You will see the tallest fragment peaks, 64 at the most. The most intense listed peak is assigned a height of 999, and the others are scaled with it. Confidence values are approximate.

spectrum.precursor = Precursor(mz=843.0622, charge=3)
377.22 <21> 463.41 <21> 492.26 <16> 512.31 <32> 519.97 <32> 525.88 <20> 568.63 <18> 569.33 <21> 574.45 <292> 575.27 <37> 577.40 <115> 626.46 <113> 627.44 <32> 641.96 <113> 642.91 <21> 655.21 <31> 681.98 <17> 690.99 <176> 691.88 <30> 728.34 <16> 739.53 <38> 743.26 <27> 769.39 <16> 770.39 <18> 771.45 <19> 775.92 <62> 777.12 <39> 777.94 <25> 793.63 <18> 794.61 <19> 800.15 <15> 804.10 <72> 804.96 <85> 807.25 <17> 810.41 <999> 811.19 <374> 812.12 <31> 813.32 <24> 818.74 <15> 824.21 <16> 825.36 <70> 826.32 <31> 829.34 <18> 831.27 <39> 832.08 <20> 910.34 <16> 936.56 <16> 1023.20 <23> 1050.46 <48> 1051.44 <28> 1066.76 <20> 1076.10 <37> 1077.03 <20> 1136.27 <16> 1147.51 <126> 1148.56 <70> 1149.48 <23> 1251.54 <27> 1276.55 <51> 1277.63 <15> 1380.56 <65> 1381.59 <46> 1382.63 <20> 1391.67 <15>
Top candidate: S[+79.9663]RSERDVLLDEPPQGLYDAMR
How sure: 65%
Other possibilities: SRS[+79.9663]ERDVLLDEPPQGLYDAMR - 30%
Measured neutral mass: 2526.165 Da
Marked peaks for the leading candidate: 377.22 y3, 655.21 y5, 825.36 y7, 1050.46 y9, 1147.51 y10, 574.45 y10²⁺, 1276.55 y11, 910.34 b7, 1251.54 b10, 626.46 b10²⁺, 1380.56 b11, 690.99 b11²⁺, 1076.10 b18²⁺, 463.41 b8-H3PO4²⁺, 519.97 b9-H3PO4²⁺, 577.40 b10-H3PO4²⁺, 641.96 b11-H3PO4²⁺, 831.27 b15-H3PO4²⁺, 810.41 parent-H3PO4³⁺, 826.32 y7 isotope, 1051.44 y9 isotope, 1148.56 y10 isotope, 1277.63 y11 isotope, 1381.59 b11 isotope

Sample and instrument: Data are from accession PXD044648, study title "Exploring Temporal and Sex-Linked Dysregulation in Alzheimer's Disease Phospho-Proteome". Taxonomy: Mus musculus. Global hippocampal phosphoproteome profiling of the 5XFAD familial Alzheimer's disease mouse model versus wild-type mice across three ages (three, six and nine months) with equal numbers of males and females. These runs belong to the nine-month time point. Experimental condition: material: hippocampus; time: 9 months of age; extract: TiO2-enriched phosphopeptides. Protein digestion was performed with trypsin. Acquisition: CID on LTQ Orbitrap Elite. Fragment m/z values are accurate only to about 0.5.